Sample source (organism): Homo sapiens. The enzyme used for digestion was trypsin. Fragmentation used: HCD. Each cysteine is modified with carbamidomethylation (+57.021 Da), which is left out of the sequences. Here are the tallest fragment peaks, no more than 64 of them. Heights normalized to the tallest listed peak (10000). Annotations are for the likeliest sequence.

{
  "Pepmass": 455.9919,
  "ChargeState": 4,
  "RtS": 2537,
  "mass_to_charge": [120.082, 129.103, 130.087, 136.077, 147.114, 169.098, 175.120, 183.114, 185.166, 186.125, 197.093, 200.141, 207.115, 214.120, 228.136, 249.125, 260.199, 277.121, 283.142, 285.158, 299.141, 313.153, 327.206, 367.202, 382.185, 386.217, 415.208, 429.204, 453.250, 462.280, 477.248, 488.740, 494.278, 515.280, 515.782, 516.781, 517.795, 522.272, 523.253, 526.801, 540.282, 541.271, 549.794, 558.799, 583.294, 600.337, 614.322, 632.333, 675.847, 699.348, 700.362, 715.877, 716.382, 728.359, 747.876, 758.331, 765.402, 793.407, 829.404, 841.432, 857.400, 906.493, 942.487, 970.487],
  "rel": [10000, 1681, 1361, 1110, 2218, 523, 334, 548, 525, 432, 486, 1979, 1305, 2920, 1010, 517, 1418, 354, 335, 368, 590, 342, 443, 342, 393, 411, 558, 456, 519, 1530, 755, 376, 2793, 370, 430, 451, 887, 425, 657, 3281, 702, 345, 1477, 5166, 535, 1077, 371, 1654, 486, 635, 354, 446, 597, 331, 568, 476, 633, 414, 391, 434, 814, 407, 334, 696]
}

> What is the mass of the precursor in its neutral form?
In daltons, 1819.938, from (m/z − 1.00728) × 4.

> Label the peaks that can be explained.
- y1, 147.114
- y2, 260.199
- y8^2, 494.278
- y9^2, 558.799
- y10^2, 632.333
- y11^2, 675.847
- y13^2, 747.876
- b2, 214.120
- b3, 327.206
- y1-H2O, 129.103
- y1-NH3, 130.087
- y8-CH4SO^2, 462.280
- y9-CH4SO^2, 526.801
- y9-H2O^2, 549.794
- y10-CH4SO^2, 600.337
- y13-CH4SO^2, 715.877
- b2-NH3, 197.093
- b4-NH3, 367.202
- b5-H2O, 453.250
- b6-H2O, 540.282
- b6-NH3, 541.271
- b15-NH3^2, 829.404
- a2, 186.125
- internal-NI-CO, 200.141
- internal-NI, 228.136
- internal-FE-CO, 249.125
- internal-FE, 277.121
- internal-NIG, 285.158
- Imm-F, 120.082
- y13-CH4SO^2 iso1, 716.382

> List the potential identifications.
VNIGSSFENRPM[Oxidation]NVLK, confident, 99%

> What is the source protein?
Carboxypeptidase A2 (CPA2, P48052), residues 147 to 162.